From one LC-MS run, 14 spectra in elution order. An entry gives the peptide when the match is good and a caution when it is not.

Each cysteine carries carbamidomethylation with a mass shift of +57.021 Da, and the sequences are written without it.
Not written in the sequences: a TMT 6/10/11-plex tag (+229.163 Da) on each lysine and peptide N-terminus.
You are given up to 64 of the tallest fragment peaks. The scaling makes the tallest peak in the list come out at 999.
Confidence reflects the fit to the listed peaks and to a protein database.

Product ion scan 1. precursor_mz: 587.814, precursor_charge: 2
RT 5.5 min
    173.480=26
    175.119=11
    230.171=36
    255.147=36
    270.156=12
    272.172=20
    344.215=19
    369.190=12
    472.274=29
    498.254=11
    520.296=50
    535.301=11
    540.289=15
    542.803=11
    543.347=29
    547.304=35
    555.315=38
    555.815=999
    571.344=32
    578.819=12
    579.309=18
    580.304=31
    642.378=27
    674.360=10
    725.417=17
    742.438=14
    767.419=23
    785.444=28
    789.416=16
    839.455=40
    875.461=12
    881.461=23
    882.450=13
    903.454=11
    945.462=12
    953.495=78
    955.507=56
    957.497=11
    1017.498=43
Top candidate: NQVAM(ox)NPR - 0.90
Peak labels:
ion	m/z
y1	175.119
y2	272.172
b1	344.215
b2	472.274
b3	571.344
b4	642.378
b5	789.416
b6	903.454
y2-NH3	255.147
y3-NH3	369.190
y5-CH4SO	540.289
y7-CH4SO	767.419
b5-CH4SO	725.417
b6-CH4SO	839.455
a3	543.347
a6	875.461
parent-CH4SO²⁺	555.815
parent-H2O²⁺	578.819
parent-NH3²⁺	579.309
whole tag	230.171

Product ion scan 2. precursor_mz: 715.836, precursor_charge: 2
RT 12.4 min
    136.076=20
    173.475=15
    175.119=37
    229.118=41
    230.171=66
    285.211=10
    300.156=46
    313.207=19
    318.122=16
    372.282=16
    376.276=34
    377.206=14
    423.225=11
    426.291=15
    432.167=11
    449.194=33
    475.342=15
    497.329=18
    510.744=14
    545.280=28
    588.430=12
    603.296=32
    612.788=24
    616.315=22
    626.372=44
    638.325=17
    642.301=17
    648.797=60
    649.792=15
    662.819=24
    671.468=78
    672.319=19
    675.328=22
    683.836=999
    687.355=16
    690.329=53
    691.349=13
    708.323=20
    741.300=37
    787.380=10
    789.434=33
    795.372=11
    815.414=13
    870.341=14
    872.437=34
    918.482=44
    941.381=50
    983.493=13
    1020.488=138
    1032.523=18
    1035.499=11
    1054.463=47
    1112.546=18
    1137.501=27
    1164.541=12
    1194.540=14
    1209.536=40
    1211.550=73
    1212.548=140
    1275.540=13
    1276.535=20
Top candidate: M(ox)LAEYENCR - 0.90
Peak labels:
ion	m/z
y1	175.119
y3	449.194
y5	741.300
y6	870.341
y7	941.381
y8	1054.463
b1	377.206
y2-NH3	318.122
y3-NH3	432.167
b2-CH4SO	426.291
b3-CH4SO	497.329
b4-CH4SO	626.372
b5-CH4SO	789.434
b6-CH4SO	918.482
b7-CH4SO	1032.523
parent-CH4SO²⁺	683.836
imm(Y)	136.076
whole tag	230.171

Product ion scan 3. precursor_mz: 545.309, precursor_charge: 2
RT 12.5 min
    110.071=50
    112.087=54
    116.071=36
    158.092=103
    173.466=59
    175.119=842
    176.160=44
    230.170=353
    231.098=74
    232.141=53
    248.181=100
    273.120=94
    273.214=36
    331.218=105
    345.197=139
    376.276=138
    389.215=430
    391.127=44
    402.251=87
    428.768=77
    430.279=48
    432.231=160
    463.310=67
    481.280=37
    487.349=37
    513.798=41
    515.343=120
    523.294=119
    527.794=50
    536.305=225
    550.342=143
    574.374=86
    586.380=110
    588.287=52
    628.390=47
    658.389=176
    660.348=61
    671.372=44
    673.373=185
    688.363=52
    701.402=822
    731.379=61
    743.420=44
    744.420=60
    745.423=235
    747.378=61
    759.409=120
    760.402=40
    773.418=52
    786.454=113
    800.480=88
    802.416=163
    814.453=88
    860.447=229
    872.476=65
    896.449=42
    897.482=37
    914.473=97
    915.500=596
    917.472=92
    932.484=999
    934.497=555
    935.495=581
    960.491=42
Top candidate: TALADVDR - 0.99
Peak labels:
ion	m/z
y1	175.119
y3	389.215
y6	688.363
y7	759.409
b1	331.218
b2	402.251
b3	515.343
b4	586.380
b5	701.402
b6	800.480
b7	915.500
y1-NH3	158.092
y2-NH3	273.120
b7-H2O	897.482
a3	487.349
parent-H2O²⁺	536.305
imm(R-NH3)	112.087
whole tag	230.170

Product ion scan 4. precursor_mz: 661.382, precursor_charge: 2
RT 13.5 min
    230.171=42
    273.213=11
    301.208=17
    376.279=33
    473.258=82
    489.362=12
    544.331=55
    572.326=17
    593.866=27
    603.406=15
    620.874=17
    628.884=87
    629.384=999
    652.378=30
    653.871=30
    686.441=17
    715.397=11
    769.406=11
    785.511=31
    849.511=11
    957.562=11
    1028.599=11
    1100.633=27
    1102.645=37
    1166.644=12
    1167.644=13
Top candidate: AGDVM(ox)NIK - 0.90
Peak labels:
ion	m/z
y1	376.279
y2	489.362
y3	603.406
y5	849.511
b1	301.208
b3	473.258
b4	572.326
y4-CH4SO	686.441
y5-CH4SO	785.511
y7-CH4SO	957.562
b6-CH4SO	769.406
a1	273.213
a4	544.331
parent-CH4SO²⁺	629.384
parent-H2O²⁺	652.378
whole tag	230.171

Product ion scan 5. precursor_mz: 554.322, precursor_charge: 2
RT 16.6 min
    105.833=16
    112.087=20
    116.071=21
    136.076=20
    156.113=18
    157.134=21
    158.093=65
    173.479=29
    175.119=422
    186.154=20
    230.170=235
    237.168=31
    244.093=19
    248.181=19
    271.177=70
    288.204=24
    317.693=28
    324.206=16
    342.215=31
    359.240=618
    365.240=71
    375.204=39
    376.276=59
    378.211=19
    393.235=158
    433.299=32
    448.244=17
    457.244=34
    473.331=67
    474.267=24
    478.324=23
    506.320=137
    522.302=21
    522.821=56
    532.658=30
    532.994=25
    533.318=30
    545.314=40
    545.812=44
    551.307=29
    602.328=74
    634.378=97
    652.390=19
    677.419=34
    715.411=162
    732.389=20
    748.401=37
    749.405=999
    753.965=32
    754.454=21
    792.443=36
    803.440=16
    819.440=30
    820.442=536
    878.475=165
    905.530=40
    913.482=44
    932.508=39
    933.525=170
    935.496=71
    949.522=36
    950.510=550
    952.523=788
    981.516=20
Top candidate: YIQDAIR - 0.90; else YLQDAIR - 0.05
The sequence fits with Ile and with Leu.
Peak labels for the leading candidate:
ion	m/z
y1	175.119
y2	288.204
y3	359.240
y4	474.267
y5	602.328
y6	715.411
b1	393.235
b2	506.320
b3	634.378
b4	749.405
b5	820.442
b6	933.525
y1-NH3	158.093
y2-NH3	271.177
y3-NH3	342.215
y4-NH3	457.244
a1	365.240
a2	478.324
a5	792.443
a6	905.530
parent-H2O²⁺	545.314
parent-NH3²⁺	545.812
int QD	244.093
imm(R-NH3)	112.087
imm(Y)	136.076
whole tag	230.170

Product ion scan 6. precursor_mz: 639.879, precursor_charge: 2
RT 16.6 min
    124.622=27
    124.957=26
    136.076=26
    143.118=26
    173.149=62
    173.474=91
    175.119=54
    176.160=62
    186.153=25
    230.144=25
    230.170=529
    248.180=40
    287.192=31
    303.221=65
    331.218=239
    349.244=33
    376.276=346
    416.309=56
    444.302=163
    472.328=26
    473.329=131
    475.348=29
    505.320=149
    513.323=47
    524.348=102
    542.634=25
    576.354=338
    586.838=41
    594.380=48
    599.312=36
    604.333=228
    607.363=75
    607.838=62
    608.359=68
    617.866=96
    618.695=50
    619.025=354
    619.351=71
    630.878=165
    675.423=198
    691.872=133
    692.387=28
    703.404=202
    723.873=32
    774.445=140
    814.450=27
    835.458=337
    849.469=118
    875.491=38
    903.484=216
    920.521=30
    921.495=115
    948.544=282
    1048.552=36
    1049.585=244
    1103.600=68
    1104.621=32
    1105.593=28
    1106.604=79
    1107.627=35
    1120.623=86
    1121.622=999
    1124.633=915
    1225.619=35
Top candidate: TLCVAEK - 0.99
Peak labels:
ion	m/z
y1	376.276
y2	505.320
y3	576.354
y4	675.423
y5	835.458
y6	948.544
b1	331.218
b2	444.302
b3	604.333
b4	703.404
b5	774.445
b6	903.484
a1	303.221
a2	416.309
a6	875.491
parent-H2O²⁺	630.878
whole tag	230.170

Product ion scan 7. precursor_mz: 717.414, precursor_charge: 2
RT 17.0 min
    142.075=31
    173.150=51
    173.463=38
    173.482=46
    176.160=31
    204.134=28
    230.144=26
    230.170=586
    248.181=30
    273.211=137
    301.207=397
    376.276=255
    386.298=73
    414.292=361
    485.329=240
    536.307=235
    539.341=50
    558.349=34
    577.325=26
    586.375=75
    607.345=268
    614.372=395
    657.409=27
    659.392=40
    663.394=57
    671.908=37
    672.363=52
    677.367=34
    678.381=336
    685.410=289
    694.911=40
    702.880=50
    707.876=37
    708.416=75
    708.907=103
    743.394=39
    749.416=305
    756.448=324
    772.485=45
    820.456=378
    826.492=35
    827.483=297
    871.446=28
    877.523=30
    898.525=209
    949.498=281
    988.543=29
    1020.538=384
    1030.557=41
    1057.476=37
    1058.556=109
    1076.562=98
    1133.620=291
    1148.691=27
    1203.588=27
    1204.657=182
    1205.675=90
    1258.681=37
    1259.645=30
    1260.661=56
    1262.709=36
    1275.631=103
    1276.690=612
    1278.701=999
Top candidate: ALAEAAAACK - 0.99
Peak labels:
ion	m/z
y1	376.276
y2	536.307
y3	607.345
y4	678.381
y5	749.416
y6	820.456
y7	949.498
y8	1020.538
y9	1133.620
b1	301.207
b2	414.292
b3	485.329
b4	614.372
b5	685.410
b6	756.448
b7	827.483
b8	898.525
b9	1058.556
a1	273.211
a2	386.298
a4	586.375
a5	657.409
a9	1030.557
parent-NH3²⁺	708.907
whole tag	230.170

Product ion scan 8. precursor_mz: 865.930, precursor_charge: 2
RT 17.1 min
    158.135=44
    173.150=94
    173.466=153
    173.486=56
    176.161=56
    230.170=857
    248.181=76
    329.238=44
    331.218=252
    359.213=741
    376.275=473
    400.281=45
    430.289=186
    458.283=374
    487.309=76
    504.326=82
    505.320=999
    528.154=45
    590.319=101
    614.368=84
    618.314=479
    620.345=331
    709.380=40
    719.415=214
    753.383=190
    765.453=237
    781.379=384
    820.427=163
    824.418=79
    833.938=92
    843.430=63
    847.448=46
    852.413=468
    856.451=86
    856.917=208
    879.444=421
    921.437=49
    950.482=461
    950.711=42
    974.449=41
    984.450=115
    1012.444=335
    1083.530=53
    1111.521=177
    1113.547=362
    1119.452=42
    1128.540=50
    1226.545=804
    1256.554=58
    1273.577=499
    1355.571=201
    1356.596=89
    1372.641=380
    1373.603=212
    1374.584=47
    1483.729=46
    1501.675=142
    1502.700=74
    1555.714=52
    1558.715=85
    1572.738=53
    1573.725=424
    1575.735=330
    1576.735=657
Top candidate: EVCYACVDEK - 0.99
Peak labels:
ion	m/z
y1	376.275
y2	505.320
y3	620.345
y4	719.415
y5	879.444
y6	950.482
y7	1113.547
y8	1273.577
y9	1372.641
b1	359.213
b2	458.283
b3	618.314
b4	781.379
b5	852.413
b6	1012.444
b7	1111.521
b8	1226.545
b9	1355.571
y2-H2O	487.309
y8-NH3	1256.554
a1	331.218
a2	430.289
a3	590.319
a4	753.383
a5	824.418
a6	984.450
parent-H2O²⁺	856.917
whole tag	230.170

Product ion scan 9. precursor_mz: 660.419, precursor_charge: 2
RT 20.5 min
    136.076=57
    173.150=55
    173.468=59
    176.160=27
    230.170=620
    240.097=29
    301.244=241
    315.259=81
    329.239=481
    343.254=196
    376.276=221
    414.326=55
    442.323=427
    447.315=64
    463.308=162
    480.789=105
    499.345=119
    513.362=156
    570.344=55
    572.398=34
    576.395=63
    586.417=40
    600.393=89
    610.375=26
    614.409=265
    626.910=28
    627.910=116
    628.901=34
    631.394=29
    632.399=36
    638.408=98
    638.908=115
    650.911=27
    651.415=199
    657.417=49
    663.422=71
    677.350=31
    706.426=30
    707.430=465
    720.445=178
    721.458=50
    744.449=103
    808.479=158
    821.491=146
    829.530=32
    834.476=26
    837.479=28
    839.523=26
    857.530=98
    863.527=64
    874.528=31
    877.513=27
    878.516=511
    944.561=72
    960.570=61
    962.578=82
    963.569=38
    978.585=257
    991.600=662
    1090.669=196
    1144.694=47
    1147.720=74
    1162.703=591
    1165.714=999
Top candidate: VLGTGSLSK - 0.99
Peak labels:
ion	m/z
y1	376.276
y2	463.308
y3	576.395
y4	663.422
y5	720.445
y6	821.491
y7	878.516
y8	991.600
b1	329.239
b2	442.323
b3	499.345
b4	600.393
b5	657.417
b6	744.449
b7	857.530
b8	944.561
b7-H2O	839.523
a1	301.244
a2	414.326
a4	572.398
a7	829.530
parent-H2O²⁺	651.415
whole tag	230.170

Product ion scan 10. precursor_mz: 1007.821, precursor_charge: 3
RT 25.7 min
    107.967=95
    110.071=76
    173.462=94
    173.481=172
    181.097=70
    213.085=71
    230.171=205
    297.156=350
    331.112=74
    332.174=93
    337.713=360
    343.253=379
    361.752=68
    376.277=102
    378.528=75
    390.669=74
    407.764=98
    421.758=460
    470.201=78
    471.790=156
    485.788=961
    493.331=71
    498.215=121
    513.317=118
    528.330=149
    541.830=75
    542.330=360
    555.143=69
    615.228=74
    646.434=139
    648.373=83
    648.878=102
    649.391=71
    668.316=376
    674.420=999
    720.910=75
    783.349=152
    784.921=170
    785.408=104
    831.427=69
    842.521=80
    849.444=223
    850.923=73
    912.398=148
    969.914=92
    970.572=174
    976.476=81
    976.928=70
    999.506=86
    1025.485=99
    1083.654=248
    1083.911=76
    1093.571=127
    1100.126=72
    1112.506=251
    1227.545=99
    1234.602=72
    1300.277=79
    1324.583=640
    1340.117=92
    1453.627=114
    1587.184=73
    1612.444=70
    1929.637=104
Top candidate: LPPHPAQLPDSGEEPDSLEDAVYCR - 0.99
Peak labels:
ion	m/z
y3	498.215
y5	668.316
y6	783.349
y7	912.398
y8	1025.485
y9	1112.506
y10	1227.545
y11	1324.583
y12	1453.627
y17²⁺	969.914
y24²⁺	1340.117
b1	343.253
b4	674.420
b4²⁺	337.713
b6	842.521
b6²⁺	421.758
b7	970.572
b7²⁺	485.788
b8	1083.654
b8²⁺	542.330
b10²⁺	648.373
b13²⁺	784.921
b14²⁺	849.444
int PAQ	297.156
int PPH	332.174
int PDSGEE	615.228
imm(H)	110.071
whole tag	230.171
b10²⁺ 13C	648.878

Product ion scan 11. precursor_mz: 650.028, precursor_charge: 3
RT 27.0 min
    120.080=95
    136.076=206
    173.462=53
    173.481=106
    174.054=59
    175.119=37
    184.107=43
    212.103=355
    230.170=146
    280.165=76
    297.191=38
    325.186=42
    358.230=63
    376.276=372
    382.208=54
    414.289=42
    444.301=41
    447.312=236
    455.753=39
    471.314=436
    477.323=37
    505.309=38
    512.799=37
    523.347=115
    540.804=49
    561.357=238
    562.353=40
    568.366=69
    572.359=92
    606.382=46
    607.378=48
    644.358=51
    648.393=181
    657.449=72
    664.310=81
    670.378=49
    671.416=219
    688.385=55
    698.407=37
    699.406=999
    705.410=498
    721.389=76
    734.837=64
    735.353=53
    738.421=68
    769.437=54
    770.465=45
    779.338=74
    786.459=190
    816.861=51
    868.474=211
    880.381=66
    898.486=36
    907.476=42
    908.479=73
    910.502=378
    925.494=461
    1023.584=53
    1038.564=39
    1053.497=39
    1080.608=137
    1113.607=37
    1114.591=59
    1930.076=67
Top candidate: GALPMPNIGYGSNAK - 0.99
Peak labels:
ion	m/z
y1	376.276
y2	447.312
y3	561.357
y4	648.393
y5	705.410
y6	868.474
y7	925.494
b2	358.230
b3	471.314
b4	568.366
b5	699.406
b7	910.502
b8	1023.584
b9	1080.608
y5-NH3	688.385
y7-H2O	907.476
a5	671.416
parent-NH3³⁺	644.358
int PN-CO	184.107
int PN	212.103
int PNI	325.186
int PNIG	382.208
imm(Y)	136.076
whole tag	230.170

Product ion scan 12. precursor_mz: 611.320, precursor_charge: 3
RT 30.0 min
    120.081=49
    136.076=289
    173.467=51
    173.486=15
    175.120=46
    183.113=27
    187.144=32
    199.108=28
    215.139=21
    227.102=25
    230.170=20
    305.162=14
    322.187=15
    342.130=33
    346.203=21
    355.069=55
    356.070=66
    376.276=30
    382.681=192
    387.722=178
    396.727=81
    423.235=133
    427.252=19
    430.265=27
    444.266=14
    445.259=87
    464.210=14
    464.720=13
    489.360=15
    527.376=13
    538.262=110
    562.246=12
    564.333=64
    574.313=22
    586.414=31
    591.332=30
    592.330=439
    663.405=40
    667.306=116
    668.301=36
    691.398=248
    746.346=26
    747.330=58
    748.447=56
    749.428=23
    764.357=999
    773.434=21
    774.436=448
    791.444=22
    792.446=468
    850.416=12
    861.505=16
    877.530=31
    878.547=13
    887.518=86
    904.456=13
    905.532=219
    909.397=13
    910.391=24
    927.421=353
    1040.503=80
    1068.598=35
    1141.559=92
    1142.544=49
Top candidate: GASFVTLYPEDTFR - 0.99
Peak labels:
ion	m/z
y1	175.120
y2	322.187
y3	423.235
y4	538.262
y5	667.306
y6	764.357
y6²⁺	382.681
y7	927.421
y7²⁺	464.210
y8	1040.503
y9	1141.559
b3	445.259
b4	592.330
b5	691.398
b6	792.446
b7	905.532
b8	1068.598
y2-NH3	305.162
y6-H2O	746.346
y6-NH3	747.330
y7-NH3	910.391
b3-H2O	427.252
b4-H2O	574.313
b6-H2O	774.436
b7-H2O	887.518
a4	564.333
a5	663.405
a7	877.530
int TL-CO	187.144
int PE-CO	199.108
int TL	215.139
int PE	227.102
int PED	342.130
imm(F)	120.081
imm(Y)	136.076
whole tag	230.170

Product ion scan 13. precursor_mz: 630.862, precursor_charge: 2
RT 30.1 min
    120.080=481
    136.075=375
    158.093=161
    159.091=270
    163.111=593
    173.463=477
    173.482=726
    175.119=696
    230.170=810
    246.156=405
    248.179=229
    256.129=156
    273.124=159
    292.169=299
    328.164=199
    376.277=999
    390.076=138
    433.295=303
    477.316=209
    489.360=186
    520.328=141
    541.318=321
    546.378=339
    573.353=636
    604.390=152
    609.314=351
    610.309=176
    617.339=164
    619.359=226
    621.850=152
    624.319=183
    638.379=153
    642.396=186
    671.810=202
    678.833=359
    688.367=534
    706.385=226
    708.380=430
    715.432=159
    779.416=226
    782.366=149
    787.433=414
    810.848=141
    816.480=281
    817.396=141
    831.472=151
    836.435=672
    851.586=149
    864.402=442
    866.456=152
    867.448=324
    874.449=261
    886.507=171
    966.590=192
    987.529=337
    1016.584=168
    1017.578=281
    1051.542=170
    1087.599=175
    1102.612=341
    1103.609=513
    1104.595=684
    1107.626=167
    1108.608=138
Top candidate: TLEDWLVR - 0.95
Peak labels:
ion	m/z
y1	175.119
b3	573.353
b4	688.367
b5	874.449
b6	987.529
y1-NH3	158.093
parent-H2O²⁺	621.850
imm(W)	159.091
whole tag	230.170

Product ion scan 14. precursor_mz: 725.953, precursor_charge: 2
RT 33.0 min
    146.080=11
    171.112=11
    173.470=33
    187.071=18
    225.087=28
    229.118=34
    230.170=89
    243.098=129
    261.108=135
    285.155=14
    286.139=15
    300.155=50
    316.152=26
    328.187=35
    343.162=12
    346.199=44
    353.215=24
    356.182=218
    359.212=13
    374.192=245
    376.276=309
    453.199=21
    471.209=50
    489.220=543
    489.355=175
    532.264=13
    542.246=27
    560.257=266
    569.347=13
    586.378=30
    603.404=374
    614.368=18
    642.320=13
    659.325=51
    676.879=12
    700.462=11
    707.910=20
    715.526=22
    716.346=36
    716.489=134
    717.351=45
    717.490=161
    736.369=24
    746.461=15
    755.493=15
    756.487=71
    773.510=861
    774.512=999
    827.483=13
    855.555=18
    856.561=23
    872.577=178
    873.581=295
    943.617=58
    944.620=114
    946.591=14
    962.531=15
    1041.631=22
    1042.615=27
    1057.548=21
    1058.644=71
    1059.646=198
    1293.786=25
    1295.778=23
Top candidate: EVYDLLLK - 0.50
Peak labels:
ion	m/z
y1	376.276
y2	489.355
y4	715.526
b1	359.212
b4	736.369
b6	962.531
whole tag	230.170

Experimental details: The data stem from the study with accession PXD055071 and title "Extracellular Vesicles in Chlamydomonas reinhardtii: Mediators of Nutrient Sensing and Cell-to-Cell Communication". Material from Chlamydomonas reinhardtii was analysed. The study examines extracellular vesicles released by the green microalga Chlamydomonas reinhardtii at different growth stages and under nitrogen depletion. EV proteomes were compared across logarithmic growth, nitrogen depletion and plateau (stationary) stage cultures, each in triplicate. The sample: material: extracellular vesicles from culture medium. Proteins were subjected to digestion with trypsin. Spectra from Orbitrap Fusion, fragmentation method HCD.